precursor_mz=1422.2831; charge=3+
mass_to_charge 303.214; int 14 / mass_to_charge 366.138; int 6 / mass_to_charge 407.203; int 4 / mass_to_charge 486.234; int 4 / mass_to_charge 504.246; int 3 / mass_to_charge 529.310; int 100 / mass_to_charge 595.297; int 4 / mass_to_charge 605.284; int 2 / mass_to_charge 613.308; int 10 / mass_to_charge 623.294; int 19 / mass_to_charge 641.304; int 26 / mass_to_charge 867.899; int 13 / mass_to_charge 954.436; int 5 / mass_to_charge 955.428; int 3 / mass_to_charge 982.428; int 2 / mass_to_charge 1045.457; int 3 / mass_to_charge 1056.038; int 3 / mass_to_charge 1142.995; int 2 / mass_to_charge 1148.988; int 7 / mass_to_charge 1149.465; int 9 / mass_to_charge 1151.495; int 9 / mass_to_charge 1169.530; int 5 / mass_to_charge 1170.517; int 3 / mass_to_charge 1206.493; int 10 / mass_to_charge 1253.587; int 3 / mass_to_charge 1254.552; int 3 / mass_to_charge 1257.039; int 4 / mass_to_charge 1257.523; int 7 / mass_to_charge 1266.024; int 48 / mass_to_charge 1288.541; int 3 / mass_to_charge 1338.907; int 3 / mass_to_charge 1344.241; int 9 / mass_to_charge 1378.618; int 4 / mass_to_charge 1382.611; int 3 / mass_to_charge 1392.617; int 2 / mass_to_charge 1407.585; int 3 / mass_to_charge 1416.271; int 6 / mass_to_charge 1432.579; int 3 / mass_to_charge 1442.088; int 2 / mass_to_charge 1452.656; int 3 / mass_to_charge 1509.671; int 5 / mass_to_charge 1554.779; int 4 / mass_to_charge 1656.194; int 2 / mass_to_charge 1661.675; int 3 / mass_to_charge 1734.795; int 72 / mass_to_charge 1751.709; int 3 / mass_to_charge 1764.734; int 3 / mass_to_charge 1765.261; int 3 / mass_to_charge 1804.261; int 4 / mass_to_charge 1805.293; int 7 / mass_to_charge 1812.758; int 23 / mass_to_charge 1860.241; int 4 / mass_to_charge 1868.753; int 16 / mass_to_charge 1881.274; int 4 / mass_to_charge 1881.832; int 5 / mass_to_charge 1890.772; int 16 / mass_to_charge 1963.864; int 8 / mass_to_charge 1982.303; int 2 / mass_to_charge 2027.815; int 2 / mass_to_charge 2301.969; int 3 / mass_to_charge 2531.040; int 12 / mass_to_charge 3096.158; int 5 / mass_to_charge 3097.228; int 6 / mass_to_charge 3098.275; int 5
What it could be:
* FSPATHPSEGLEENYC[Carbamidomethyl]RNPDNDPQGPWC[Carbamidomethyl]YTTDPEKR (0.90)
Monoisotopic mass: 4263.8287 Da
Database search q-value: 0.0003
Protein match: Plasminogen (PLG, P00747)
Precursor neutral mass: 4263.827 Da
Residues the ladder does not order: F1-S2, P3-T5, P7-E9, G10-E12, N14-N18, P19-D20, N21-D22, P23-Q24, P26-W27, C28-D32, P33-E34, K35-R36
Fragment ions:
y2: 303.214
PATH internal: 407.203
b5-H2O: 486.234
b5: 504.246
y4: 529.310
a6: 613.308
b6-H2O: 623.294
b6: 641.304
y14 2+: 867.899
b9: 954.436
y16 2+: 982.428
b18 2+: 1045.457
b20-NH3 2+: 1142.995
b20 2+: 1151.495
y9: 1169.530
b12: 1253.587
b22-H2O 2+: 1257.039
b22-NH3 2+: 1257.523
b22 2+: 1266.024
y34 3+: 1344.241
b13: 1382.611
precursor-H2O 3+: 1416.271
y23 2+: 1442.088
y11: 1452.656
y12: 1509.671
y27 2+: 1656.194
y14: 1734.795
b30-H2O 2+: 1751.709
y30-NH3 2+: 1804.261
y30 2+: 1812.758
b32-NH3 2+: 1860.241
b32 2+: 1868.753
y31 2+: 1881.274
y16: 1963.864
b20: 2301.969
b22: 2531.040

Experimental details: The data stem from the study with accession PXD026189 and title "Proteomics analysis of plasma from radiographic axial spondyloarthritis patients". The sample was obtained from Homo sapiens. The sample: material: depleted plasma; treatment: adalimumab; clinical group: axial spondyloarthritis, non-responder. Digest: trypsin. The data come from Q Exactive HF.